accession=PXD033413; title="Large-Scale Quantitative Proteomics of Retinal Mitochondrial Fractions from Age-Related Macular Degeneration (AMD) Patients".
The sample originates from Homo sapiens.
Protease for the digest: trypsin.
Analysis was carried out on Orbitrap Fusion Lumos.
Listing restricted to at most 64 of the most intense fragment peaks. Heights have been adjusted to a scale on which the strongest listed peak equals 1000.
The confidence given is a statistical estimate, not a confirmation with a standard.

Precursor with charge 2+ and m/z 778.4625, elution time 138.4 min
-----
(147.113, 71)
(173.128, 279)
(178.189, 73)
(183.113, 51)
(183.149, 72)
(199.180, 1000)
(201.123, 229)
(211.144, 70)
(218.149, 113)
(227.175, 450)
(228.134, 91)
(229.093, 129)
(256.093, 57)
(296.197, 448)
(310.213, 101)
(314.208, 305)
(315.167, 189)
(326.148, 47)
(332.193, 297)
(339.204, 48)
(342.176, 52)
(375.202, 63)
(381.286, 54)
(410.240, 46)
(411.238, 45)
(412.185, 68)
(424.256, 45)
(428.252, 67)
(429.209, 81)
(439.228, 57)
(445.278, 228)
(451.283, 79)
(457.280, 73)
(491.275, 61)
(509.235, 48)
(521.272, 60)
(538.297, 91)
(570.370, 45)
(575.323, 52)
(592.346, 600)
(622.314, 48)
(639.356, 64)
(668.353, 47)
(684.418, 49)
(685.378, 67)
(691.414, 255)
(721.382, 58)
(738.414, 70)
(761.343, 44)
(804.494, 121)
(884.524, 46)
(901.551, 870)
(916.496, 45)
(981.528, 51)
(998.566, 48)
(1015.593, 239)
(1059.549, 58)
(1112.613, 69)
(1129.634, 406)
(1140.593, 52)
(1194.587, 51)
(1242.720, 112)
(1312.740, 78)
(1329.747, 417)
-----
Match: IISINNPLVFLNAK
Certainty: near certain
Mods: none
Elemental formula: C73H122N18O19
Precursor mass error: -1.9 ppm
Share of listed intensity explained: 81%
Bond coverage: 12 of 13
From protein: Anion exchange transporter (SLC26A7, Q8TE54)
Protein positions: 504-517
Neutral mass: 1554.910 Da
Assigned peaks: 199.180 -> a2, 901.551 -> y8, 592.346 -> y5, 227.175 -> b2, 296.197 -> b3-H2O, 1329.747 -> y12, 1129.634 -> y10, 314.208 -> b3, 332.193 -> y3, 691.414 -> y6, 1015.593 -> y9, 201.123 -> y2-NH3, 445.278 -> y4, 315.167 -> y3-NH3, 229.093 -> int(NN), 804.494 -> y7, 218.149 -> y2, 1242.720 -> y11, 310.213 -> int(PLV), 228.134 -> int(IN), 429.209 -> int(SINN), 451.283 -> y8++, 457.280 -> int(PLVF), 183.149 -> int(PL-CO), 147.113 -> y1, 211.144 -> int(PL), 1112.613 -> y10-NH3, 428.252 -> y4-NH3, 375.202 -> int(FLN), 439.228 -> int(INNP), 342.176 -> int(INN), 575.323 -> y5-NH3, 998.566 -> y9-NH3, 326.148 -> int(NNP), 884.524 -> y8-NH3, 424.256 -> int(NPLV), 570.370 -> int(PLVFL)